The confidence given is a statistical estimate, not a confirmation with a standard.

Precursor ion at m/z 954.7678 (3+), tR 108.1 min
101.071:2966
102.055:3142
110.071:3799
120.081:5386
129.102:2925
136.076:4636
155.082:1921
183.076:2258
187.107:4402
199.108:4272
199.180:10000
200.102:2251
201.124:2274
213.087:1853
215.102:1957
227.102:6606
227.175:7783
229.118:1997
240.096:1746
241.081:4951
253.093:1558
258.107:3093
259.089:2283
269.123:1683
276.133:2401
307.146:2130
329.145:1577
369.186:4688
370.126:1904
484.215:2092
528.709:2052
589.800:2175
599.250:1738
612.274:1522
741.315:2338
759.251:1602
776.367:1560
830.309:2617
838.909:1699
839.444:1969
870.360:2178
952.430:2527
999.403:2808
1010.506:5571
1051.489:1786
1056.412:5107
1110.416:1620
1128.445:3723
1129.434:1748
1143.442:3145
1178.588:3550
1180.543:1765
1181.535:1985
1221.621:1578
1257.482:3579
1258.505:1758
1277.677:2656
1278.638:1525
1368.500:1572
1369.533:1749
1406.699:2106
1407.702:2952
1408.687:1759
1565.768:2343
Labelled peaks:
- 369.186: y4
- 484.215: y5
- 612.274: y6
- 741.315: y7
- 870.360: y8
- 999.403: y9
- 1128.445: y10
- 1257.482: y11
- 227.175: b2
- 839.444: b7
- 1010.506: b9
- 1178.588: b11
- 589.800: b11(2+)
- 1277.677: b12
- 1406.699: b13
- 1110.416: y10-H2O
- 1368.500: y12-NH3
- 1181.535: b21-NH3(2+)
- 199.180: a2
- 155.082: internal GP
- 200.102: internal AQ
- 201.124: internal VE-CO
- 229.118: internal VE
- 240.096: internal QE-H2O
- 253.093: internal DH
- 258.107: internal QE
- 269.123: internal NGP
- 276.133: internal FQ
- 329.145: internal QEA
- 101.071: immonium Q
- 102.055: immonium E
- 110.071: immonium H
- 120.081: immonium F
- 1407.702: b13 13C
Leading candidate: LLFQEAHNGPAVEAQEEEEEQDHGVG
ID confidence: near certain, 99%
Lower-ranked matches: nothing close
Modifications: none; Elemental formula: C121H180N34O47; Calculated monoisotopic mass: 2861.2740 Da; Error: +2.6 ppm; Share of listed intensity explained: 57%

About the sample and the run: Species of origin: Homo sapiens. Sample conditions: material: breast tumour tissue (FFPE) spiked with super-SILAC mix. MS2 fragmentation method: HCD.